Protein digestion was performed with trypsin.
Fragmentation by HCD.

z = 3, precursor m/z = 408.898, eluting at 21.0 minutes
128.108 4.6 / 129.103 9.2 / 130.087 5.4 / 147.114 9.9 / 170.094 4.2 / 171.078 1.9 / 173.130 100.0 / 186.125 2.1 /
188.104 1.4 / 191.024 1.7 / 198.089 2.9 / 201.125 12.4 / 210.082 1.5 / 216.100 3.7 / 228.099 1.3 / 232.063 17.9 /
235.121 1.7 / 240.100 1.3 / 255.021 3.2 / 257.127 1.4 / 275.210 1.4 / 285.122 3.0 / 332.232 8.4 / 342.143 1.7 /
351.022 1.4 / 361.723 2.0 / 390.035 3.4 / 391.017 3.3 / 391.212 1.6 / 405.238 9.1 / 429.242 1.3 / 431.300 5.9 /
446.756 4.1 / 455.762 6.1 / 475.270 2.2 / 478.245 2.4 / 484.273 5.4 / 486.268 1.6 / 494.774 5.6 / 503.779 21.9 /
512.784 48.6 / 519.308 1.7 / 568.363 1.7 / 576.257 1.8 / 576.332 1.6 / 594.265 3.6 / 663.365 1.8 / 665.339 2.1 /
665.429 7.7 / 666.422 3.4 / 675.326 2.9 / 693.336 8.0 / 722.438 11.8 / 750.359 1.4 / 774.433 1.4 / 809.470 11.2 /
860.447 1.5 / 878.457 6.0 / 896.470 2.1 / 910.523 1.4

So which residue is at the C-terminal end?
K, that is, lysine.

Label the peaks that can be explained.
147.11 y1+ +K; 275.21 y2+ +K; 332.23 y3+ +G; 431.30 y4+ +V; 568.36 y5+ +H; 722.44 y7+ +GP; 361.72 y7++; 809.47 y8+ +S; 405.24 y8++; 910.52 y9+ +T; 455.76 y9++; 484.27 y10++ +G; 512.78 y11++ +G; 201.13 b2+ +SI; 129.10 y1-H2O+; 130.09 y1-NH3+; 446.76 y9-H2O++; 475.27 y10-H2O++; 503.78 y11-H2O++; 173.13 a2+; 186.13 int(GK); 198.09 int(GGT-H2O); 216.10 int(GGT); 235.12 int(PH); 391.21 int(GPHV); 519.31 int(PHVGK)

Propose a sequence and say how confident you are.
SIGGTSGPHVGKK (prob. 0.99)

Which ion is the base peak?
m/z 173.130 is identified as a2+, representing the first 2 residues (SI), charge 1+, minus CO.

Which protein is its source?
Enhancer of filamentation 1 (NEDD9, Q14511), residues 141 to 153.

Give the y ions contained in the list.
y1, y2, y3, y4, y5, y7, y8, y9, y10 and y11.